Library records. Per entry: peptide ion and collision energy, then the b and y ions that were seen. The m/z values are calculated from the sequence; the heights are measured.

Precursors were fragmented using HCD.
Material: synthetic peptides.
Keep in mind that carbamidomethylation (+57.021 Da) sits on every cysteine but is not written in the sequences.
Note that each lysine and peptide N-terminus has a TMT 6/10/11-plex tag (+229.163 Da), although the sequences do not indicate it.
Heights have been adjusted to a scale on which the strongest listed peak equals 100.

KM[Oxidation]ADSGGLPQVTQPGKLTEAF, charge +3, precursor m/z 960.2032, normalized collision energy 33
166.086 (2) y1
237.123 (2) y2
403.254 (1) b3^2
460.767 (21) b4^2
467.214 (1) y4
504.283 (2) b5^2
532.794 (2) b6^2
546.319 (24) y8^2
561.305 (37) b7^2
587.428 (6) b1
610.348 (1) y9^2
617.847 (80) b8^2
666.373 (9) b9^2
730.403 (63) b10^2
734.464 (2) b2
779.937 (27) b11^2
822.962 (11) y13^2
830.461 (12) b12^2
894.490 (8) b13^2
920.528 (6) b4
937.556 (4) y6
994.577 (8) y7
1007.560 (2) b5
1064.581 (2) b6
1091.630 (100) y8
1121.603 (9) b7
1206.698 (12) b17^2
1219.688 (9) y9
1234.687 (33) b8
1320.736 (19) y10
1321.743 (9) b19^2
1419.804 (5) y11
1459.798 (2) b10
1547.863 (1) y12
1558.866 (1) b11
1644.916 (4) y13

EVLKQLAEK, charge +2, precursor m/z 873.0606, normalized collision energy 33
359.213 (33) b1
376.276 (100) y1
458.281 (33) b2
505.318 (27) y2
571.365 (27) b3
576.355 (47) y3
585.387 (13) b6^2
587.882 (13) y6^2
620.905 (13) b7^2
644.424 (7) y7^2
685.426 (33) b8^2
689.440 (20) y4
693.958 (60) y8^2
817.498 (40) y5
928.623 (27) b4
1056.682 (33) b5
1169.766 (27) b6
1174.756 (27) y6
1240.803 (20) b7
1287.840 (20) y7
1369.846 (33) b8
1386.908 (13) y8

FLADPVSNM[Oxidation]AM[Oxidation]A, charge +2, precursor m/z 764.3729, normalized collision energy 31
237.090 (21) y2
308.127 (10) y3
377.239 (5) b1
455.163 (5) y4
490.323 (8) b2
561.360 (13) b3
569.206 (2) y5
656.238 (4) y6
676.387 (100) b4
773.440 (13) b5
852.359 (3) y8
872.508 (63) b6
959.540 (18) b7
1073.583 (19) b8
1220.618 (12) b9
1291.655 (9) b10

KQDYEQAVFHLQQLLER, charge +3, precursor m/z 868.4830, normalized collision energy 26
175.119 (25) y1
294.218 (3) b1^2
304.162 (4) y2
358.247 (3) b2^2
415.760 (63) b3^2
417.246 (6) y3
497.292 (7) b4^2
518.799 (23) y8^2
530.330 (7) y4
561.813 (28) b5^2
587.428 (4) b1
592.333 (16) y9^2
625.843 (62) b6^2
641.867 (6) y10^2
658.388 (12) y5
661.361 (100) b7^2
677.385 (5) y11^2
710.895 (83) b8^2
741.415 (4) y12^2
784.430 (42) b9^2
786.447 (36) y6
830.514 (14) b3
852.959 (25) b10^2
887.468 (6) y14^2
899.531 (47) y7
909.501 (12) b11^2
973.530 (9) b12^2
993.577 (2) b4
1009.010 (1) y16^2
1036.590 (46) y8
1094.102 (6) b14^2
1122.620 (10) b5
1150.644 (5) b15^2
1183.658 (55) y9
1215.165 (19) b16^2
1250.678 (8) b6
1282.727 (16) y10
1321.715 (13) b7
1353.764 (12) y11
1420.784 (13) b8
1481.822 (7) y12
1567.852 (9) b9
1610.865 (3) y13
1773.928 (8) y14